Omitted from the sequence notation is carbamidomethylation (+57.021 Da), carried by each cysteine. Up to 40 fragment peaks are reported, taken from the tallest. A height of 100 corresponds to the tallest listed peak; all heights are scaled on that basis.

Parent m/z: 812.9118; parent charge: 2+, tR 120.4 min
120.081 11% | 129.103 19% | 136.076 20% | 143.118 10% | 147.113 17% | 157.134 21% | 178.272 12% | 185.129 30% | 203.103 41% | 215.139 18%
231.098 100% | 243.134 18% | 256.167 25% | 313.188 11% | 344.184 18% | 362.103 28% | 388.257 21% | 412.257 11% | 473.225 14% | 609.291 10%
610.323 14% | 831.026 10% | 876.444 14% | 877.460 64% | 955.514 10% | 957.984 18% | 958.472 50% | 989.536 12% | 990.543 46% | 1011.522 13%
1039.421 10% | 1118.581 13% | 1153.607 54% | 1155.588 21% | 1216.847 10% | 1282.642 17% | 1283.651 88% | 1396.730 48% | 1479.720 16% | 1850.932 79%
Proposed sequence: TEIEYLDEMIAGIK
Probability: 0.99
Modified residues: none
Calculated mass: 1623.8066 Da
Error: +1.5 ppm
Matched intensity: 26%
Backbone bonds with an ion: 7 of 13
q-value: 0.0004
Source protein: Methionine--tRNA ligase (metG, P67578)
Location: 67-80
Protein's organism: Staphylococcus aureus
Identified fragments: y1-H2O at 129.10, Imm-Y at 136.08, y1 at 147.11, a2 at 203.10, b2 at 231.10, b3 at 344.18, y4 at 388.26, b4 at 473.23, y8 at 876.44, y9 at 989.54

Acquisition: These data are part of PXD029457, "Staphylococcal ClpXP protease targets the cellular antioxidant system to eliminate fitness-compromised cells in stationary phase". The biological material was derived from Staphylococcus aureus. The study asks how Staphylococcus aureus maintains population fitness in stationary phase after growth with excess glucose, proposing that acetate-induced protein damage triggers ClpXP-dependent cell death by degrading antioxidant capacity. Proteomes of a clpP mutant and wild type were compared in stationary phase, with three biological replicates per group. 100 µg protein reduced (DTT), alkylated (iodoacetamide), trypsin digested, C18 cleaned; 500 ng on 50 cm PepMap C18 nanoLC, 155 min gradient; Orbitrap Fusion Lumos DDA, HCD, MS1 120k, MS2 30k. The proteins underwent trypsin digestion. Data were collected on Orbitrap Fusion Lumos.